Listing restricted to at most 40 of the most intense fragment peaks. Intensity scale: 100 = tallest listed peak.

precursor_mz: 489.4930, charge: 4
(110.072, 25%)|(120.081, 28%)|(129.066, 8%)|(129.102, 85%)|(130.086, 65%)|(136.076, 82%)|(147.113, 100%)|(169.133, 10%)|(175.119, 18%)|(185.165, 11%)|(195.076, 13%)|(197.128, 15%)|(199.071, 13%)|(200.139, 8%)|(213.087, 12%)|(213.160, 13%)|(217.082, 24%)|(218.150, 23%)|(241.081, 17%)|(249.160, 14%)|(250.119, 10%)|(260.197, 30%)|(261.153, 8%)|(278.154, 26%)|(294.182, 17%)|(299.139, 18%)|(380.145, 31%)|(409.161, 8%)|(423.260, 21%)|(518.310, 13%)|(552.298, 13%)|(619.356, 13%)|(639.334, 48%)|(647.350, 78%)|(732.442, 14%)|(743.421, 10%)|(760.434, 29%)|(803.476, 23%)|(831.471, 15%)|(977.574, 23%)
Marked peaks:
* 147.113 = y1+ +K
* 409.161 = b3+ +NYM
* 129.102 = y1-H2O+
* 130.086 = y1-NH3+
* 250.119 = a2+
* 110.072 = imm H
* 136.076 = imm Y
Leading candidate: NYMQQIGGGTGNVLTHHK
P(correct): 60%

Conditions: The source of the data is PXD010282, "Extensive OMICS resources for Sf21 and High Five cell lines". Organisms in this study: Spodoptera frugiperda and Trichoplusia ni. Recorded for this sample: strain: Sf21; material: cells; extract: tryptic peptides, high pH reversed-phase prefractionated; method: MaxQuant Andromeda peak list, HCD FTMS. Proteolysis was carried out with trypsin. Multiply charged fragments may be listed at their singly charged m/z, since the data were charge-deconvoluted.